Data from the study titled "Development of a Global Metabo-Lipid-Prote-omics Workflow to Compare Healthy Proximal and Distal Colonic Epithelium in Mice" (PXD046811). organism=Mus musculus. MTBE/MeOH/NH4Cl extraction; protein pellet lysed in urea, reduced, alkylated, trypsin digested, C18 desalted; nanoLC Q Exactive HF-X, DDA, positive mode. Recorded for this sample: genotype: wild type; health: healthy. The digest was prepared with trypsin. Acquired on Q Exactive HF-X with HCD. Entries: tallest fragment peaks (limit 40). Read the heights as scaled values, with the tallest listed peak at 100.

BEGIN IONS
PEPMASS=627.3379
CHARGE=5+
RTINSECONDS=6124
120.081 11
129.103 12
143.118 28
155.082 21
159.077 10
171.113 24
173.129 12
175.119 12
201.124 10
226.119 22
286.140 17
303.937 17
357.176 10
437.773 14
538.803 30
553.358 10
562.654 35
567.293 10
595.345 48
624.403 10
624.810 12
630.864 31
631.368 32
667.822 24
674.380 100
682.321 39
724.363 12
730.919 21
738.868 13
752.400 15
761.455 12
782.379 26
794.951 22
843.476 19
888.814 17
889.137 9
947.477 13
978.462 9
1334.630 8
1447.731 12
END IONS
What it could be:
1. VADALANAAGHLDDLPGALSALSDLHAHKLR (very strong, 99%)
Chemical formula: C136H222N42O43 | Monoisotopic mass: 3131.6476 Da | Precursor mass error: +1.8 ppm | Intensity explained: 74% | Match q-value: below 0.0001 | Precursor neutral mass: 3131.653 Da | Residues whose order the peaks leave open: V1-A2, L5-D14, G17-A18, S23-D24, H26-A27, H28-L30
Peak identities: 674.380: y12++, 595.345: y10++, 562.654: y16+++, 631.368: y11++ isotope, 630.864: y11++, 538.803: y9++, 143.118: a2, 667.822: b14++, 171.113: b2, 226.119: int. PGA, 794.951: y15++, 155.082: int. PG, 730.919: y13++, 843.476: y16++, 286.140: b3, 437.773: y7++, 724.363: b15++, 761.455: y6, 173.129: int. LS-CO, 175.119: y1, 1447.731: b15, 201.124: int. LS, 357.176: b4, 159.077: int. SA, 553.358: y4, 1334.630: b14